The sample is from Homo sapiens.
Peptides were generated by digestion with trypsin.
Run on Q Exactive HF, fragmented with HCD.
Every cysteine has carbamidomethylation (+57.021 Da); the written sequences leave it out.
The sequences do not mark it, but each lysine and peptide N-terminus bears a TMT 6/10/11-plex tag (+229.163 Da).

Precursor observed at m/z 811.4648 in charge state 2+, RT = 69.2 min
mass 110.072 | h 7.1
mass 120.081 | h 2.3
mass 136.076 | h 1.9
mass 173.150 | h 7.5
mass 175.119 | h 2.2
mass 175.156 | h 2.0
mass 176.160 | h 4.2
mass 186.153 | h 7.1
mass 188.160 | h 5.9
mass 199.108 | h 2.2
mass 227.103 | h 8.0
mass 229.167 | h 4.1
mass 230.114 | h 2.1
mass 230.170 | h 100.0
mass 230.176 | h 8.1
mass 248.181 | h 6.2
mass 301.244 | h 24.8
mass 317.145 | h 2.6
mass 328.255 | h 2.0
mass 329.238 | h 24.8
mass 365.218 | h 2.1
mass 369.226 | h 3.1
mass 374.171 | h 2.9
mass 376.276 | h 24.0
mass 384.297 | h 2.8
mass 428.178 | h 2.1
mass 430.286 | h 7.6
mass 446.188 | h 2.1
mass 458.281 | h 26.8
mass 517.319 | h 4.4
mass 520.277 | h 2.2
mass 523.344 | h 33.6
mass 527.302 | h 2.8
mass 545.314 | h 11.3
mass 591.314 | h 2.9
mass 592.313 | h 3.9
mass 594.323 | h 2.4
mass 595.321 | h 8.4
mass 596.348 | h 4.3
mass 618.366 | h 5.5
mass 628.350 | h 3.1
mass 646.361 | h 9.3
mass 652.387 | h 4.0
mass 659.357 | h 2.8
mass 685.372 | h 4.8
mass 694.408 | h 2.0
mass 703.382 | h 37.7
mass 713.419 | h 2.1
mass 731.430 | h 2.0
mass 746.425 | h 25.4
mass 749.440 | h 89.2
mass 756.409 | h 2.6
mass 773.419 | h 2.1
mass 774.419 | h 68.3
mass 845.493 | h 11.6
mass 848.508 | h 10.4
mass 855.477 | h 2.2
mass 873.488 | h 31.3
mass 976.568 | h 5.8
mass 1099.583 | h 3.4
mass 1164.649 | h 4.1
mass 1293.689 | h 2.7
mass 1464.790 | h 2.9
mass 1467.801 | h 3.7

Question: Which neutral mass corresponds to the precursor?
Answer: 1620.915 Da, calculated as (m/z − 1.00728) × 2.

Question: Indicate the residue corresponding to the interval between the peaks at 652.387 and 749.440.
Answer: Taking the difference yields 97.053, in agreement with proline (P), residue mass 97.053.

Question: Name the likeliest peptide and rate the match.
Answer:
- VESTGAVPEFK - 99%

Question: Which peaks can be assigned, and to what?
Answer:
120.081  F immonium
199.108  internal PE-CO
227.103  internal PE
230.114  internal TGA
230.170  cleaved tag
301.244  a1
317.145  internal STGA
329.238  b1
374.171  internal PEF
376.276  y1
430.286  a2
458.281  b2
517.319  a3
523.344  y2
527.302  b3-H2O
545.314  b3
618.366  a4
628.350  b4-H2O
646.361  b4
652.387  y3
685.372  b5-H2O
703.382  b5
731.430  y4-H2O
746.425  a6
749.440  y4
756.409  b6-H2O
774.419  b6
845.493  a7
848.508  y5
855.477  b7-H2O
873.488  b7
976.568  y7
1099.583  b9
1164.649  y9
1293.689  y10